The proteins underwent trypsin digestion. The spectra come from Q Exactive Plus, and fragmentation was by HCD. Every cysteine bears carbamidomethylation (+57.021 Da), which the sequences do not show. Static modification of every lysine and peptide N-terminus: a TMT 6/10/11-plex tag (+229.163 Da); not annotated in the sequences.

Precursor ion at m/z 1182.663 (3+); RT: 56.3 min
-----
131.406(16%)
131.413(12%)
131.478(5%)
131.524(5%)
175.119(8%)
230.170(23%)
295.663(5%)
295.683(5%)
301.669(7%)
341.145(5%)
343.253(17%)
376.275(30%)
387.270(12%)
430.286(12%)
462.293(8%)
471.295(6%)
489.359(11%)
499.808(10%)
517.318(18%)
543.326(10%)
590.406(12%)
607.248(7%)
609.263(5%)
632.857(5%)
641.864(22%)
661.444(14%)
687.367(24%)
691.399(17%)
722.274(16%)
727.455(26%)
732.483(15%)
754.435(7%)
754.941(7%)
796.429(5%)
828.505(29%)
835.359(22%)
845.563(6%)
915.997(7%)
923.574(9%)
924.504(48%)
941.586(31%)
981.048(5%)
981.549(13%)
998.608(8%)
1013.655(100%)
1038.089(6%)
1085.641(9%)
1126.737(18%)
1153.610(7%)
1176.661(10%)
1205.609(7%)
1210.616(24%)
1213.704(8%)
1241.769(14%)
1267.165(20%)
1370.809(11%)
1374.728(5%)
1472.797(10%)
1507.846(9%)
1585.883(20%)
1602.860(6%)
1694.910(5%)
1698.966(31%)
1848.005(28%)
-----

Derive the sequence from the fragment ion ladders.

The neutral mass of the precursor (m/z 1182.663, 3+) is 3544.967 Da.

For the y series, read from the C-terminus and start from water plus a proton (19.018):
y1 376.275: +357.257 = K(+229.16)
y2 489.359: +113.084 = L/I
y3 590.406: +101.047 = T
y4 661.444: +71.038 = A
y5 732.483: +71.039 = A
y6 845.563: +113.080 = L/I
y8 1013.655: +168.092 = a gap, perhaps A + P
y9 1126.737: +113.082 = L/I
y10 1241.769: +115.032 = D
y11 1370.809: +129.040 = E
y(n) 1848.005: +477.196 = a stretch of undetermined residues
From the final y ion to the full peptide (MH+): 1697.97 = a stretch of undetermined residues

Stepping through the b ions from the N-terminus, beginning from a proton (1.007):
b1 343.253: +342.246 = L/I with the terminal +229.16
b2 430.286: +87.033 = S
b3 517.318: +87.032 = S
b5 727.455: +210.137 = a gap, perhaps L/I + P
b6 828.505: +101.050 = T
b7 941.586: +113.081 = L/I
b8 998.608: +57.022 = G
b9 1085.641: +87.033 = S
b10 1213.704: +128.063 = Q
b12 1472.797: +259.093 = a gap, perhaps C(+57.02) + V, or M + Q
b13 1585.883: +113.086 = L/I
b14 1698.966: +113.083 = L/I

Partial sequence: LSS[gap 210.137]TLGSQ[gap 259.093]LL[gap 477.196]EDL[gap 168.092]LAATLK. L stands for leucine or isoleucine, which have the same mass.

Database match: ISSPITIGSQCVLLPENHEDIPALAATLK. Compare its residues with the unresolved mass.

Gap 210.137 -> PI (210.137)
Gap 259.093 -> C[Carbamidomethyl]V (259.099)
Gap 477.196 -> PENH (477.197)
Gap 168.092 -> PA (168.090)
Total: 3544.958 Da calculated, 3544.967 Da from the precursor.

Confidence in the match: confident, 99%
Assigned peaks:
- y1+ +K, 376.275
- y2+ +L, 489.359
- y3+ +T, 590.406
- y4+ +A, 661.444
- y5+ +A, 732.483
- y6+ +L, 845.563
- y8+ +PA, 1013.655
- y9+ +I, 1126.737
- y10+ +D, 1241.769
- y11+ +E, 1370.809
- y12++ +H, 754.435
- y15+ +PEN, 1848.005
- y15++, 924.504
- y16++ +L, 981.048
- b1+ +I, 343.253
- b2+ +S, 430.286
- b3+ +S, 517.318
- b5+ +PI, 727.455
- b6+ +T, 828.505
- b7+ +I, 941.586
- b8+ +G, 998.608
- b9+ +S, 1085.641
- b10+ +Q, 1213.704
- b12+ +CV, 1472.797
- b13+ +L, 1585.883
- b14+ +L, 1698.966
- b20++, 1210.616
- b21++ +I, 1267.165
- y15-NH3++, 915.997
- b7-H2O+, 923.574
- precursor-H2O+++, 1176.661
- PEN internal, 341.145
- PENHE internal, 607.248
- PENHED internal, 722.274
- cleaved tag, 230.170
- y12++ 13C, 754.941